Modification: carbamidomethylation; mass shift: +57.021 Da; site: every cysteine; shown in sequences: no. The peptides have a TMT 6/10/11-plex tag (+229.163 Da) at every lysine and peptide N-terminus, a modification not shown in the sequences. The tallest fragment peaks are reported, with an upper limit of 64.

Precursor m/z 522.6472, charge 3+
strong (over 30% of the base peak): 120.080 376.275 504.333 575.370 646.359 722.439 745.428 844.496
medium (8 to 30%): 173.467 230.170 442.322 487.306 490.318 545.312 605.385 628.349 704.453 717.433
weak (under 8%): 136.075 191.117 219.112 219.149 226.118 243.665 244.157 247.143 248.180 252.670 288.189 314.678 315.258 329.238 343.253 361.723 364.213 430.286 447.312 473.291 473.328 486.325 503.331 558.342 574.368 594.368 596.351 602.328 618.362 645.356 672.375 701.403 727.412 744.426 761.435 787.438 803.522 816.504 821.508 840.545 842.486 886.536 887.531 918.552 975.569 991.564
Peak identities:
- y1+, 376.275
- y2+, 504.333
- y2++, 252.670
- y3+, 575.370
- y3++, 288.189
- y4+, 722.439
- y4++, 361.723
- y5+, 821.508
- b1+, 343.253
- b2+, 430.286
- b3+, 545.312
- b4+, 646.359
- b5+, 745.428
- b6+, 844.496
- b7+, 991.564
- y2-H2O+, 486.325
- y2-NH3+, 487.306
- y2-NH3++, 244.157
- y3-NH3+, 558.342
- b4-H2O+, 628.349
- b5-H2O+, 727.412
- a1+, 315.258
- a4+, 618.362
- a5+, 717.433
- a6+, 816.504
- int. FA-CO, 191.117
- int. FA, 219.112
- int. VF-CO, 219.149
- int. VF, 247.143
- imm(F), 120.080
- tag ion, 230.170
Hits:
1. LSDTVVFAQK | very strong, 99%
Mods: only the fixed ones
Chemical formula: C66[13C]8H122N14[15N]2O20
Theoretical neutral mass: 1564.9230 Da
Precursor error: -2.1 ppm
Intensity explained: 76%
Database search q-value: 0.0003
From protein: NADH:flavin oxidoreductase/NADH oxidase N-terminal domain-containing protein (CTHT_0047330, G0S9V6)
Position in protein: 290-299
Neutral mass: 1564.920 Da
Probably co-isolated: VIYVVDGVNK/3 at m/z 521.99, with b2+ 442.322, y2+ 490.318, b3+ 605.385, b4+ 704.453, y5+ 761.435, b5+ 803.522, b6+ 918.552, b7+ 975.569

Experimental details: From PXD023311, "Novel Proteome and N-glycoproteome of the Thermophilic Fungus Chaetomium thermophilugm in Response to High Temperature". The sample analysed here came from Thermochaetoides thermophila. Peptides were produced with trypsin as the protease. Recorded with HCD fragmentation (instrument: Q Exactive Plus).